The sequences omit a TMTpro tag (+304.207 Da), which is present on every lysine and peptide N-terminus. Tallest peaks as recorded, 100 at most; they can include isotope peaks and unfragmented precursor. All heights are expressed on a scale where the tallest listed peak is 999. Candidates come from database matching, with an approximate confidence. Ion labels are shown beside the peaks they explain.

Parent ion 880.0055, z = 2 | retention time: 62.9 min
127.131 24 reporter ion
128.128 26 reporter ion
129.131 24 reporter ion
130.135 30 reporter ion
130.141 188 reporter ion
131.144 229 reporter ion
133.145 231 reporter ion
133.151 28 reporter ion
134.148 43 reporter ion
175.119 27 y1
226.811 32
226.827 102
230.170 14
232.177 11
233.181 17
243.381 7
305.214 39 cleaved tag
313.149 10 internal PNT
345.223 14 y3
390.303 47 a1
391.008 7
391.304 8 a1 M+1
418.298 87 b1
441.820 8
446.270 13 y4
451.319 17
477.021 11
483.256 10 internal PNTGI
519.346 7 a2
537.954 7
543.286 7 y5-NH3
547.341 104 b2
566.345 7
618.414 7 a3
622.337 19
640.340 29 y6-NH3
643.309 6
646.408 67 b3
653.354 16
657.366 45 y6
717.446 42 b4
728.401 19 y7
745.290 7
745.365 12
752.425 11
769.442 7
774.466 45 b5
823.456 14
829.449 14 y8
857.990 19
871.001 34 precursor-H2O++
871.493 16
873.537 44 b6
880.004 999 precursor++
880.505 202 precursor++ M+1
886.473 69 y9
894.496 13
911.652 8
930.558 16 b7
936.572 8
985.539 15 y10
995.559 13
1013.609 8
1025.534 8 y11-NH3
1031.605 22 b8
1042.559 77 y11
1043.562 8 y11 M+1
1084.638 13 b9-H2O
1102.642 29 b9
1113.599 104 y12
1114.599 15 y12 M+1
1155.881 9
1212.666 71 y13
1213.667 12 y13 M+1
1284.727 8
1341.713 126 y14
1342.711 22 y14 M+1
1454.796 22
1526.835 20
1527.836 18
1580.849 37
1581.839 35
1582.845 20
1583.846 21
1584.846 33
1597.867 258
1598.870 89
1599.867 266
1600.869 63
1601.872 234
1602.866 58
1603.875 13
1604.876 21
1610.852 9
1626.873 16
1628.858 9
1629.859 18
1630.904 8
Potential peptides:
* IEVAGVGTAPNTGIR - near certain
Modified residues: only the fixed ones
Calculated monoisotopic mass: 1757.9960 Da
Precursor mass error: +0.2 ppm
Intensity explained: 66%
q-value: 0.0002
Order not fixed by the main ion series: P10-N11, G13-I14

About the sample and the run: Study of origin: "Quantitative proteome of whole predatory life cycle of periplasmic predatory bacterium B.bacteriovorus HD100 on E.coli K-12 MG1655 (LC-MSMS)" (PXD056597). Source species: Bdellovibrio bacteriovorus HD100. Experimental condition: strain: HD100 and K-12 MG1655; material: cell pellet; genotype: wild type; medium: Ca/HEPES buffer. Protease: trypsin. Spectra from Orbitrap Fusion Lumos.